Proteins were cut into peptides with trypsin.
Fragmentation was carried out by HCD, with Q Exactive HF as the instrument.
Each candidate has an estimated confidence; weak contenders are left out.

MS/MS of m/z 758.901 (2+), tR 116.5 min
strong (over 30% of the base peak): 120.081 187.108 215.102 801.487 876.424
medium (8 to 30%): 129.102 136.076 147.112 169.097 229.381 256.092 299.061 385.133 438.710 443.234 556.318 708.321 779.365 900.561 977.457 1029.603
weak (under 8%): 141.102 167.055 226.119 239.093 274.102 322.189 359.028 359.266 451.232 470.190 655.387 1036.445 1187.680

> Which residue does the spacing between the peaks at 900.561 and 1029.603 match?
The gap amounts to 129.042; the matching residue is glutamate (E) at residue mass 129.043.

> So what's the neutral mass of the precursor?
Computed: 1515.787 Da. Method: (m/z − 1.00728) × 2.

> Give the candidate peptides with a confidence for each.
DVDGTEVPTLMLVK 99%

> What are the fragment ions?
a2	187.11
y7	801.49
b2	215.10
int DGT-H2O	256.09
y1-H2O	129.10
y9	1029.60
y1	147.11
int PTLML	556.32
y8	900.56
int PTLM	443.23
y11	1187.68
y3	359.27
int PTLMLV	655.39
int DGT	274.10
b5-H2O	470.19

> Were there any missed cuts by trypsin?
No missed sites.